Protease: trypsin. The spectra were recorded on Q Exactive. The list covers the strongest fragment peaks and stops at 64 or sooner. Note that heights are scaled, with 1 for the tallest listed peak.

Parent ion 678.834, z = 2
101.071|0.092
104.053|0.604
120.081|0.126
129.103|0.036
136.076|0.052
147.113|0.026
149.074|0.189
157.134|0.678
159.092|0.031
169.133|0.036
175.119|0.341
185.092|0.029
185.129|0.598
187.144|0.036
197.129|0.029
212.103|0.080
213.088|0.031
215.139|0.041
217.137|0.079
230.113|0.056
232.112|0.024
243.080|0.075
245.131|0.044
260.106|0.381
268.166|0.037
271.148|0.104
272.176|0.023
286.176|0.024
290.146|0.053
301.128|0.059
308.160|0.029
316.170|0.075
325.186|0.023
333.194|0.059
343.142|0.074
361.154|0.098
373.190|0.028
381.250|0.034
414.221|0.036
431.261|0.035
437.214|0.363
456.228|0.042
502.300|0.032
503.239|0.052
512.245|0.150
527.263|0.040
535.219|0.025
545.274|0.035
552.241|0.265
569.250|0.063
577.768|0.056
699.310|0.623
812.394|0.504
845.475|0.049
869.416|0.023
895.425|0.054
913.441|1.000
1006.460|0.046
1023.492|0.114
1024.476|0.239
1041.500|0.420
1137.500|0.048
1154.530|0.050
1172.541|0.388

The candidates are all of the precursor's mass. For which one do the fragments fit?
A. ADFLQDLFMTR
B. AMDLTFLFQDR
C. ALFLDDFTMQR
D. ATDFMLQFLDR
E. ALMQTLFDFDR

Choose E, ALMQTLFDFDR. Compare the matched b and y ions: 1 for A, 2 for B, 3 for C, 2 for D and 12 for E.

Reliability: 99%
Labelled peaks:
* 101.071 = imm(Q)
* 104.053 = imm(M)
* 120.081 = imm(F)
* 157.134 = a(2)
* 175.119 = y(1)
* 185.129 = b(2)
* 187.144 = int(TL-CO)
* 197.129 = int(TL-H2O)
* 212.103 = int(QT-H2O)
* 215.139 = int(TL)
* 217.137 = int(LM-CO)
* 230.113 = int(QT)
* 232.112 = int(MQ-CO)
* 245.131 = int(LM)
* 260.106 = int(MQ)
* 290.146 = y(2)
* 316.170 = b(3)
* 343.142 = int(MQT-H2O)
* 361.154 = int(MQT)
* 373.190 = int(LMQ)
* 437.214 = y(3)
* 512.245 = y(8)-H2O++
* 527.263 = b(5)-H2O
* 535.219 = y(4)-NH3
* 545.274 = b(5)
* 552.241 = y(4)
* 577.768 = y(9)-H2O++
* 699.310 = y(5)
* 812.394 = y(6)
* 895.425 = y(7)-H2O
* 913.441 = y(7)
* 1023.492 = y(8)-H2O
* 1024.476 = y(8)-NH3
* 1041.500 = y(8)
* 1154.530 = y(9)-H2O
* 1172.541 = y(9)